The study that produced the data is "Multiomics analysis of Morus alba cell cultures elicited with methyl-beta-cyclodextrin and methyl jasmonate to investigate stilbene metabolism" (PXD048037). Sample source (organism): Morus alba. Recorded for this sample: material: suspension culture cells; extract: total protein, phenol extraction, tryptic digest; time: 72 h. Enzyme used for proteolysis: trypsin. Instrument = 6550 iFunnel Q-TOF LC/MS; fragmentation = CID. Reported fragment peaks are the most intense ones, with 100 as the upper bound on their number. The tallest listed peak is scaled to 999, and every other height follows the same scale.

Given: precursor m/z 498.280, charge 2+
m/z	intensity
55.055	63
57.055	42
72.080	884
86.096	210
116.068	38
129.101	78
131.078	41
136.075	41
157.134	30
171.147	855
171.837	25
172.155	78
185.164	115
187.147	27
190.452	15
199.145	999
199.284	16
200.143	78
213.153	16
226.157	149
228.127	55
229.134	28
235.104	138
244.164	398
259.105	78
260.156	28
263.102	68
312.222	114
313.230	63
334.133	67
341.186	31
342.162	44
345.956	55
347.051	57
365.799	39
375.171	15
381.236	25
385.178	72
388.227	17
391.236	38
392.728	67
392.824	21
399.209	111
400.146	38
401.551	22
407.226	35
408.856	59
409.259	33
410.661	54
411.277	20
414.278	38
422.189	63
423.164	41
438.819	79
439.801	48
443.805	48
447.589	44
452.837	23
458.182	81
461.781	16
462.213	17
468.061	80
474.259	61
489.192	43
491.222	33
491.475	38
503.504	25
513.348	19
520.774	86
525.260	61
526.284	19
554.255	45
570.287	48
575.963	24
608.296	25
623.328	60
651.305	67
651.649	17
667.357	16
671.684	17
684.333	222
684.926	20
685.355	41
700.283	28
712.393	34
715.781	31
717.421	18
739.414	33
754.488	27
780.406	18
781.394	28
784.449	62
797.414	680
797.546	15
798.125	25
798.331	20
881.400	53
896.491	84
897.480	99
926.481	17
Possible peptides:
* VVINYYPK, probability 99%
Elemental formula: C49H74N10O12; Intensity explained: 57%; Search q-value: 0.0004; Stretches of unproven order: P7-K8
Assigned peaks:
199.145	b2
72.080	imm(V)
171.147	a2
797.414	y6
244.164	y2
684.333	y5
86.096	imm(L/I)
312.222	b3
399.209	y6^2
896.491	y7
129.101	y1-H2O
570.287	y4
554.255	internal INYY
136.075	imm(Y)
407.226	y3
780.406	y6-NH3